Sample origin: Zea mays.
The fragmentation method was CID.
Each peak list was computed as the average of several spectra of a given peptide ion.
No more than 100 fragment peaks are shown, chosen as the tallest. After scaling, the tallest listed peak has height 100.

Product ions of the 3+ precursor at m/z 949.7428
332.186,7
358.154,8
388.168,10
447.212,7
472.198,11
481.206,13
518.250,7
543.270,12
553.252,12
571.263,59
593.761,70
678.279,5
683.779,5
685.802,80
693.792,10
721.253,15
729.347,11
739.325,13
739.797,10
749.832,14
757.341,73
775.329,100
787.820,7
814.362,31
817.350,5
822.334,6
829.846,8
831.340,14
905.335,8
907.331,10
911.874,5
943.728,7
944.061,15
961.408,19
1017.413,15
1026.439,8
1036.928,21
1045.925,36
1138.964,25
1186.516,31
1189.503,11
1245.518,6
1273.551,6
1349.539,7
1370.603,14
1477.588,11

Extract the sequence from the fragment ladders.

The neutral mass calculated from the precursor m/z 949.7428 and charge 3+ is 2846.207 Da.

y-ion ladder, read starting at the C-terminus, from H2O plus a proton (19.018):
y? 332.186: +313.168 = an unassigned stretch
y? 447.212: +115.026 = D
y? 518.250: +71.038 = A
y? 678.279: +160.029 = perhaps C + G (order unknown)
y? 775.329: +97.050 = P
y? 961.408: +186.079 = W
y? 1186.516: +225.108 = perhaps P + Q (order unknown)
y? 1273.551: +87.035 = S
y? 1370.603: +97.052 = P
Gap from the last y ion to MH+: 1476.61 = an unassigned stretch

Start at 1.007 (a proton) and follow the b series from the N-terminus:
b? 358.154: +357.147 = an unassigned stretch
b? 472.198: +114.044 = tentatively N, or G + G
b? 571.263: +99.065 = V
b? 757.341: +186.078 = W
b? 814.362: +57.021 = G
b? 1026.439: +212.077 = perhaps D + P (order unknown)
b? 1189.503: +163.064 = Y
b? 1349.539: +160.036 = perhaps C + G (order unknown)
b? 1477.588: +128.049 = Q

Sequence with mass gaps: <357.147><114.044>VWG<212.077>Y<160.036>QPS<225.108>WP<160.029>AD<313.168>.

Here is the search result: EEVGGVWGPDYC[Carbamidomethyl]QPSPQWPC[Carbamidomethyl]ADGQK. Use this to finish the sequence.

- EEV: calculated 357.154, observed 357.147
- GG: calculated 114.043, observed 114.044
- PD: calculated 212.080, observed 212.077
- C[Carbamidomethyl]: calculated 160.031, observed 160.036
- PQ: calculated 225.111, observed 225.108
- C[Carbamidomethyl]: calculated 160.031, observed 160.029
- GQK: calculated 313.175, observed 313.168
Its calculated mass is 2846.206 Da, and the precursor gives 2846.207.

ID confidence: firm, 99%
Matched peaks:
775.33  y7
685.80  y12++
757.34  b7
593.76  y10++
571.26  b6
1045.93  y18++
1186.52  y10
814.36  b8
1138.96  y19++
1036.93  y18-H2O++
961.41  y8
1017.41  y17++
944.06  parent-NH3+++
749.83  y13++
1370.60  y12
481.21  y8++
739.33  b7-H2O
553.25  b6-H2O
543.27  a6
472.20  b5
1189.50  b11
1477.59  b13
729.35  a7
388.17  y7++
829.85  y14++
1026.44  b10
358.15  b3
1349.54  b12
332.19  y3
943.73  parent-H2O+++
518.25  y5
447.21  y4
1273.55  y11
1245.52  y22++
678.28  y6